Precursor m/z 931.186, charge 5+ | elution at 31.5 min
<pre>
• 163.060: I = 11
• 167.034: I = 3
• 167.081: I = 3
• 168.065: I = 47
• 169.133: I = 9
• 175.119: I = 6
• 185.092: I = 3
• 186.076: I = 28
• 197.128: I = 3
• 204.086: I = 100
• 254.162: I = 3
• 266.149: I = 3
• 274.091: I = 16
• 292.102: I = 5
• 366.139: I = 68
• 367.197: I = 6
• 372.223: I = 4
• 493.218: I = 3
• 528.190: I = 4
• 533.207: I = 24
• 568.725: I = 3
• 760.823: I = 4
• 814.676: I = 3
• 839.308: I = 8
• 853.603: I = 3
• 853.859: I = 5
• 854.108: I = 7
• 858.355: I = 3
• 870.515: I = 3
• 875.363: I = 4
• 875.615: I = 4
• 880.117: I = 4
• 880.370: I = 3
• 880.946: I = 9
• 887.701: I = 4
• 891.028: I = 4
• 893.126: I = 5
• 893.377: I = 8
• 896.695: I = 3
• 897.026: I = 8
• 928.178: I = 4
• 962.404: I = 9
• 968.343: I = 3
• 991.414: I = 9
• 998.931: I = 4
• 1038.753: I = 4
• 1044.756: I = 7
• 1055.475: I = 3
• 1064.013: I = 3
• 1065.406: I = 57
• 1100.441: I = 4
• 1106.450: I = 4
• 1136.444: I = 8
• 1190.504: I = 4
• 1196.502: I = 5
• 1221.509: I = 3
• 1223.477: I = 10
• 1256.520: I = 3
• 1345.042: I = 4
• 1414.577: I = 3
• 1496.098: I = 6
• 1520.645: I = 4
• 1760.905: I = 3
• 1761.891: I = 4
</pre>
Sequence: RPDFC[+57.0215]PLQ[+0.9840]C[+57.0215]PAHSHYELC[+57.0215]GDSC[+57.0215]PVSC[+57.0215]PSLSAPEGC[+57.0215]ESAC[+57.0215]R
ID confidence: low, 60%
Competing matches: R[+0.9840]PDFC[+57.0215]PLQC[+57.0215]PAHSHYELC[+57.0215]GDSC[+57.0215]PVSC[+57.0215]PSLSAPEGC[+57.0215]ESAC[+57.0215]R (very low, 10%)
Same sequence; the site is what is uncertain.
Measured neutral mass: 4650.894 Da
Annotated peaks (top candidate):
1065.406,y9
533.207,y9++
1223.477,y11
991.414,b25+++
962.404,b24+++
1136.444,y10
897.026,b22+++
839.308,y7
1044.756,b26+++
175.119,y1
1196.502,b31+++
875.363,y16-H2O++
998.931,b16++
1345.042,b22++
760.823,y14++
1520.645,y14
568.725,y10++
1221.509,b20++
814.676,b20+++
493.218,y4
968.343,y8
254.162,b2
1055.475,b17++
1256.520,b21-NH3++

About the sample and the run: Digest: trypsin. For these spectra the fragmentation method was HCD.